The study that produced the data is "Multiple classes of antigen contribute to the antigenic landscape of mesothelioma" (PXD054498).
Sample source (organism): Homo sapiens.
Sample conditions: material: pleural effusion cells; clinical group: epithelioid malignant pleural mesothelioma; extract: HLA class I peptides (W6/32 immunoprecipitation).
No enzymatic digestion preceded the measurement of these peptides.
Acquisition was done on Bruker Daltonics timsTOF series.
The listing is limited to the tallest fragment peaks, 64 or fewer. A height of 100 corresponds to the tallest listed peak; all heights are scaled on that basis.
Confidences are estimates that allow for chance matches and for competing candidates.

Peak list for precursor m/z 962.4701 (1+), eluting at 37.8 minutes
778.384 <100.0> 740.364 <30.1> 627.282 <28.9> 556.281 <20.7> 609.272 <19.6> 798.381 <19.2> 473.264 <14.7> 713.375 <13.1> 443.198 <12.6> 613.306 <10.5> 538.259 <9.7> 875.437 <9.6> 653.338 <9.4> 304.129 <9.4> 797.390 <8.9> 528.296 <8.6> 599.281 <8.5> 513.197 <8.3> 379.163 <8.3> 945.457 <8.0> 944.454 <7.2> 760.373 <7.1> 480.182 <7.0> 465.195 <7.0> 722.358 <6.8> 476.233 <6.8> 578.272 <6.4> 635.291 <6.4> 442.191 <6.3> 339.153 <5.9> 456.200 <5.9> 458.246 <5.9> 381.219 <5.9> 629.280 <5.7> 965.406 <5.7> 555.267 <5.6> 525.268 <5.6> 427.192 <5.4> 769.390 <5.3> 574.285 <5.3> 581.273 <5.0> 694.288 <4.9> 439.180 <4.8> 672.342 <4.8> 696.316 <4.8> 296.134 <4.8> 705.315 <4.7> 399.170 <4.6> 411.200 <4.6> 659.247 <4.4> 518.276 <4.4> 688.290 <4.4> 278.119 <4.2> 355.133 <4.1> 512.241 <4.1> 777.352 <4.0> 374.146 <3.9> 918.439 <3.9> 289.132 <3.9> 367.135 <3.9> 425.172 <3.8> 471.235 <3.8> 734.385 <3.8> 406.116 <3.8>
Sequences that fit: {"SPHGTFLGF": "99%"}
Elemental formula: C46H63N11O12 | Mass error: -3.1 ppm | Species: Homo sapiens | Precursor neutral mass: 961.463 Da
Explained peaks: 278.119 [int HGT-H2O]; 296.134 [int HGT]; 379.163 [b4]; 443.198 [int HGTF]; 599.281 [a6]; 609.272 [b6-H2O]; 627.282 [b6]; 653.338 [int PHGTFL]; 722.358 [b7-H2O]; 740.364 [b7]; 760.373 [y7-H2O]; 769.390 [a8]; 778.384 [y7]; 797.390 [b8]; 875.437 [y8]; 944.454 [p-H2O]; 945.457 [p-NH3]